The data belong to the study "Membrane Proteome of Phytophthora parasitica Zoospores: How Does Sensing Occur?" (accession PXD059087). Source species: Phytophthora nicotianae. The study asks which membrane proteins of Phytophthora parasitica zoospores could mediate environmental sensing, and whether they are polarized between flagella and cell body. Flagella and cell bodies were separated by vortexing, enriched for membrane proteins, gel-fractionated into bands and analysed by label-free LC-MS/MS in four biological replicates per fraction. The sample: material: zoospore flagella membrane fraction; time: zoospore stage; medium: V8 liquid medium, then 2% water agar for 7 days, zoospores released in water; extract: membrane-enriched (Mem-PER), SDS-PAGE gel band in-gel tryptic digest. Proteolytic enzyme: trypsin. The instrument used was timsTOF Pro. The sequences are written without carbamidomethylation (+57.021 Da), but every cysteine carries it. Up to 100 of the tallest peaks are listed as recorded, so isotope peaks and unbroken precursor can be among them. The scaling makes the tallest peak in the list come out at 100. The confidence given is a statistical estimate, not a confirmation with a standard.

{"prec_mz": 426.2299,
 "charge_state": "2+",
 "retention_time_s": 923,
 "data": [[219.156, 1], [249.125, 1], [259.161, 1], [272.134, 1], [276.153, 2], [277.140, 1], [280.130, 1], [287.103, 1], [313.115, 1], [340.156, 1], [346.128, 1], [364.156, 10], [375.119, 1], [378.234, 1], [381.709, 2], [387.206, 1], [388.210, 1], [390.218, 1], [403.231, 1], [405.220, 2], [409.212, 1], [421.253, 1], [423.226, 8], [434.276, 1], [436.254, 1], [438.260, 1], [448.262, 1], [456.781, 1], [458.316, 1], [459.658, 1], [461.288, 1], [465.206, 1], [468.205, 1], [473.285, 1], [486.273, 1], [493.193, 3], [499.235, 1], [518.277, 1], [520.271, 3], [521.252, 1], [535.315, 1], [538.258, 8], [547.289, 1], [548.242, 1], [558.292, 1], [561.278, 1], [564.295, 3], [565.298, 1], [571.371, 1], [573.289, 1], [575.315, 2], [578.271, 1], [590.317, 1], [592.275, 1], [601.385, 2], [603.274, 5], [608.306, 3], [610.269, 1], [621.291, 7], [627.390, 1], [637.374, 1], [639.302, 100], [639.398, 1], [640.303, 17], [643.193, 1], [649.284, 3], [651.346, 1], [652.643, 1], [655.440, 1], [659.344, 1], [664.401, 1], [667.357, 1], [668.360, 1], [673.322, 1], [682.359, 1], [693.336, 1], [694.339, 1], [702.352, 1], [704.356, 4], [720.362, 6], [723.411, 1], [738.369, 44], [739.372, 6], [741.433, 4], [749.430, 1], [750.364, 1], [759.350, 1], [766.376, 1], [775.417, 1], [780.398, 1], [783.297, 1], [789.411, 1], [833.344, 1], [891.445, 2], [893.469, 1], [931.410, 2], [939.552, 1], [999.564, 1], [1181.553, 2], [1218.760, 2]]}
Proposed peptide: LVTDFEK (99%)
Modifications: none
Share of listed intensity explained: 65%
Cleavages seen: 5 of 6
Interpreted peaks: 276.15 = y2; 405.22 = y3-H2O; 423.23 = y3; 493.19 = int. TDFE; 538.26 = y4; 558.29 = b5-H2O; 621.29 = y5-H2O; 639.30 = y5; 640.30 = y5 isotope; 720.36 = y6-H2O; 738.37 = y6; 739.37 = y6 isotope